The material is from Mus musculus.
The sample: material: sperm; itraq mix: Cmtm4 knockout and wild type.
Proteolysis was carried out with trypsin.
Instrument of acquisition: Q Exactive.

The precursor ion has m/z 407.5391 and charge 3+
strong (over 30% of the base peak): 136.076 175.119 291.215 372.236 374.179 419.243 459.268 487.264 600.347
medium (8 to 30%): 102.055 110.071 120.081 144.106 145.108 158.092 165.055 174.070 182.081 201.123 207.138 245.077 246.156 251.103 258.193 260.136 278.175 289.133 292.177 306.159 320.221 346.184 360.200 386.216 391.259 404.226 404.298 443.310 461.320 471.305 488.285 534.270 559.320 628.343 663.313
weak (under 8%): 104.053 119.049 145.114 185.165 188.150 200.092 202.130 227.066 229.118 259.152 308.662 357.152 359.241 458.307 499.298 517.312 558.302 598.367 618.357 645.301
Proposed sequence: [iTRAQ4plex]-DNLAEDIMR (confidence 0.99)
PTMs: an iTRAQ 4-plex tag on the N-terminus | Molecular formula: C47[13C]3H85N14[15N]O18S | Calculated monoisotopic mass: 1219.5989 Da | Bonds covered: 8 of 8 | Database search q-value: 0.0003 | Source protein: Vimentin (Vim, P20152) | Position in protein: 176-184 | Neutral mass: 1219.595 Da
Interpreted peaks: 102.055 is imm. E, 104.053 is imm. M, 145.108 is tag ion, 158.092 is y1-17, 175.119 is y1, 260.136 is b1, 289.133 is y2-17, 306.159 is y2, 346.184 is a2, 357.152 is b2-17, 374.179 is b2, 419.243 is y3, 459.268 is a3, 487.264 is b3, 534.270 is y4, 558.302 is b4, 645.301 is y5-18, 663.313 is y5